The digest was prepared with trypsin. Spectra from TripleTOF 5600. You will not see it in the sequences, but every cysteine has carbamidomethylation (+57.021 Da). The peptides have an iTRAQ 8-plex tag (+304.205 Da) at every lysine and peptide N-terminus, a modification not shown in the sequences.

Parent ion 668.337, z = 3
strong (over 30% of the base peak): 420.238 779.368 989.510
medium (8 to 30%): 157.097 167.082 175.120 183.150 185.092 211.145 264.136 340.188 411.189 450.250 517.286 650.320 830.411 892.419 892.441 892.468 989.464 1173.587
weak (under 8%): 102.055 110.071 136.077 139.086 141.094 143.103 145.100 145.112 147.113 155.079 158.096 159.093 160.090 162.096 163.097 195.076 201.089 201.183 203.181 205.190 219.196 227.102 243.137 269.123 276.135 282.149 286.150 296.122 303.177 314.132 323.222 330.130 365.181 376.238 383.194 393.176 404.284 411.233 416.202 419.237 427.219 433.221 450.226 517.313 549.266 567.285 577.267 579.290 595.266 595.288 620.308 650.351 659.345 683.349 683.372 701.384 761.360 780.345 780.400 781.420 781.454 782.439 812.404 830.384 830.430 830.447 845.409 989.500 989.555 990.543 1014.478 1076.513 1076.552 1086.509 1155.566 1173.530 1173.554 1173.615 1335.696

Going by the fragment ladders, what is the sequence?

Precursor at m/z 668.337 and 3+, hence neutral mass 2001.989 Da.

y ions read from the C-terminal end; the starting point is water plus a proton (19.018):
y1 175.120: +156.102 = R
y2 303.177: +128.057 = Q
y3 450.250: +147.073 = F
y4 579.290: +129.040 = E
y5 650.320: +71.030 = A
y6 779.368: +129.048 = E
y7 892.441: +113.073 = L/I
y8 989.500: +97.059 = P
y9 1076.552: +87.052 = S
y10 1173.587: +97.035 = P
From: last y ion; to: whole peptide (MH+); difference: 829.41 = an open gap

Beginning at a proton (1.007), read the b ions from the N-terminus:
b1 420.238: +419.231 = D with the terminal +304.21
b2 517.286: +97.048 = P
b4 701.384: +184.098 = tentatively P + S, order unknown
b5 830.411: +129.027 = E

These singly charged ions give only part of the sequence: DP[184.098]EPSPLEAEFQR. Read L as L or I.

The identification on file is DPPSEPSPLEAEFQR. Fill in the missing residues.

184.098: PS, 184.085 by calculation
Calculated mass 2001.995 Da; observed 2001.989 Da.

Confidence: 0.99
Assignments: 102.055 imm E, 157.097 internal-PS-28, 158.096 y_1-17, 167.082 internal-PS-18, 175.120 y_1, 183.150 internal-PL-28, 185.092 internal-PS, 211.145 internal-PL, 227.102 internal-EP, 276.135 internal-FQ, 286.150 y_2-17, 296.122 internal-PSE-18, 303.177 y_2, 314.132 internal-PSE, 330.130 internal-EAE, 340.188 internal-PLE, 411.189 internal-PPSE, 420.238 b_1, 427.219 internal-SPLE, 433.221 y_3-17, 450.250 y_3, 517.286 b_2, 579.290 y_4, 650.320 y_5, 683.372 b_4-18, 701.384 b_4, 761.360 y_6-18, 779.368 y_6, 812.404 b_5-18, 830.411 b_5, 892.441 y_7, 989.500 y_8, 1076.552 y_9, 1155.566 y_10-18, 1173.587 y_10, 1335.696 b_10-18